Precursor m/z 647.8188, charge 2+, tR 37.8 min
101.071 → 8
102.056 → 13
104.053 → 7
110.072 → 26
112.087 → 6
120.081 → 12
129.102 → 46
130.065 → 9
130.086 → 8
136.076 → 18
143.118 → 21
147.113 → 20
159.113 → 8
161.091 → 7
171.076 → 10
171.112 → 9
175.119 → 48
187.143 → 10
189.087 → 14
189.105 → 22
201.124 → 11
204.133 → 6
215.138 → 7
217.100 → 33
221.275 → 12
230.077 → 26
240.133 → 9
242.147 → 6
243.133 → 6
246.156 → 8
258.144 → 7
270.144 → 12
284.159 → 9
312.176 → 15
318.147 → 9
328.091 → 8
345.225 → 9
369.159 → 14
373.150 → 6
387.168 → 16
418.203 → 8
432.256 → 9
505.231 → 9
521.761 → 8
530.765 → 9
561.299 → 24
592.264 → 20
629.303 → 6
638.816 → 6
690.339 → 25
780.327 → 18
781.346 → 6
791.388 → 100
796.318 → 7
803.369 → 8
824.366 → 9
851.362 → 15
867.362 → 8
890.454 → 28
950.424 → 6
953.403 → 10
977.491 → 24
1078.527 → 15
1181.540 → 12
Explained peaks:
Imm-E 102.06
Imm-R-17 112.09
int VA-28 143.12
int TS-28 161.09
int TS-18 171.08
int VA 171.11
y1 175.12
int TS 189.09
a2 189.11
int VT 201.12
b2 217.10
y2 246.16
b3 318.15
y3 345.23
b4-18 387.17
y10-18(2+) 530.77
y5 561.30
prec-18(2+) 638.82
y6 690.34
y7 791.39
b8-18 803.37
y8 890.45
b9 950.42
y9 977.49
y10 1078.53
y11 1181.54
Top candidate: LCTSVTESEVAR (almost certain)
Calculated mass: 1293.6235 Da | Error: -0.3 ppm | Explained intensity: 53% | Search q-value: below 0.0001 | Protein: Mitochondrial-processing peptidase subunit beta (PMPCB, O75439) | Protein positions: 388-399 | Organism: Homo sapiens | Precursor neutral mass: 1293.623 Da | Residues whose order the peaks leave open: S8-E9

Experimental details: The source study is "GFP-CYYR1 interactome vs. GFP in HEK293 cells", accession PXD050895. The sample was taken from Homo sapiens. Recorded for this sample: strain: HEK293; material: cell lysate; extract: GFP-Trap affinity pull-down. Proteins were proteolysed with trypsin. Which instrument and fragmentation? Q Exactive HF-X and HCD.